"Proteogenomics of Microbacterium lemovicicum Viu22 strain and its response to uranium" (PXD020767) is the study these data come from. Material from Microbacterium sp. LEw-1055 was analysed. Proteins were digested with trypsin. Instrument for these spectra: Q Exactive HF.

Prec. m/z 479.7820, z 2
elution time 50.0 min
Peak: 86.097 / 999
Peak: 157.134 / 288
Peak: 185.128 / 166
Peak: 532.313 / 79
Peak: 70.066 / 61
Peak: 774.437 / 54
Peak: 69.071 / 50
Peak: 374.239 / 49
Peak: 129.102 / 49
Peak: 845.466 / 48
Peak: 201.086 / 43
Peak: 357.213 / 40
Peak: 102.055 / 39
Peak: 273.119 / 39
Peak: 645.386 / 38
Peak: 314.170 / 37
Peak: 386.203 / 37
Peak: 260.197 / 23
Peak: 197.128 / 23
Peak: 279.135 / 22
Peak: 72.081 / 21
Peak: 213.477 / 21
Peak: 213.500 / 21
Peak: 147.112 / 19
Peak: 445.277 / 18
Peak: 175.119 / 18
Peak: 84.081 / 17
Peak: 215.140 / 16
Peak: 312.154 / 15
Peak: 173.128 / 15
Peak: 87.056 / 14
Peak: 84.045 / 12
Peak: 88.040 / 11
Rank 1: IAELSANLK
ID confidence: confident, 99%
Other contenders: -
Modified residues: none
Precursor mass error: -0.1 ppm
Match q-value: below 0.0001
Observed mass: 957.549 Da
Order not fixed by the main ion series: none
Fragment annotation: 84.045 [imm E-H2O], 84.081 [imm K-NH3], 86.097 [imm L/I], 87.056 [imm N], 102.055 [imm E], 129.102 [y1-H2O], 147.112 [y1], 157.134 [a2], 185.128 [b2], 201.086 [internal-AE], 260.197 [y2], 273.119 [internal-SAN], 314.170 [b3], 357.213 [y3-NH3], 374.239 [y3], 386.203 [internal-LSAN], 445.277 [y4], 532.313 [y5], 645.386 [y6], 774.437 [y7], 845.466 [y8]